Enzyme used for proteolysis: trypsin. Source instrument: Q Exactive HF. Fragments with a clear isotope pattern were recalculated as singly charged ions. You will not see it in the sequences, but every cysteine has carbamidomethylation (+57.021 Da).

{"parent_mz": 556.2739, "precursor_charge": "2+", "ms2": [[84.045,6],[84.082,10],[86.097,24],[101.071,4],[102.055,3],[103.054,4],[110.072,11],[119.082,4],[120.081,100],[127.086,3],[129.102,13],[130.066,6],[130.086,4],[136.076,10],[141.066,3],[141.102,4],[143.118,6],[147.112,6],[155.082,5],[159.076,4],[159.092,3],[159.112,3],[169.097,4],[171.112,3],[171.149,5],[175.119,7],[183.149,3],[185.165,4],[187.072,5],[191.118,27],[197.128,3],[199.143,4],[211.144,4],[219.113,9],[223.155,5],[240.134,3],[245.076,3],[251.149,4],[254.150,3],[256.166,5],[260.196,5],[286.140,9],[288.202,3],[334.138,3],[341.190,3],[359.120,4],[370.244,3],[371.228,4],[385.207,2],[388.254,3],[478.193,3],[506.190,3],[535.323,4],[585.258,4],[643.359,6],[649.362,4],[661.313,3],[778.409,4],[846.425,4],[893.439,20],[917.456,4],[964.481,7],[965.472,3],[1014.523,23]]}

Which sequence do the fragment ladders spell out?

The precursor's neutral mass is 1110.533 Da, given m/z 556.2739 and charge 2+.

The y-ion series, read from the C-terminus, with a start of 19.018 (water plus a proton):
y1 147.112: +128.094 = K
y2 260.196: +113.084 = L/I
y3 388.254: +128.058 = Q
y4 535.323: +147.069 = F
y5 649.362: +114.039 = N
y6 778.409: +129.047 = E
y7 893.439: +115.030 = D
y8 964.481: +71.042 = A
MH+ minus the last y ion: 147.06 = F

b ions, from the N-terminus, starting at a proton (1.007):
b2 219.113: +218.106 = a gap that may be A + F (this step gives no order)
b3 334.138: +115.025 = D

Peptide matched to the spectrum: FADENFQLK, computed mass 1110.535 Da. These steps cannot tell L from I.

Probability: 0.99
Interpreted peaks: imm F 120.081; a2 191.118; imm L/I 86.097; y7 893.439; y1-H2O 129.102; imm K-NH3 84.082; b2 219.113; y8 964.481; y1 147.112; imm E-H2O 84.045; y2 260.196; internal-AD 187.072; y6 778.409; y5 649.362; internal-DEN 359.120; y3-NH3 371.228; internal-AD-CO 159.076; y4 535.323; y1-NH3 130.086; imm Q 101.071; imm E 102.055; internal-DE 245.076; b3 334.138; internal-DENF 506.190; y3-H2O 370.244; y3 388.254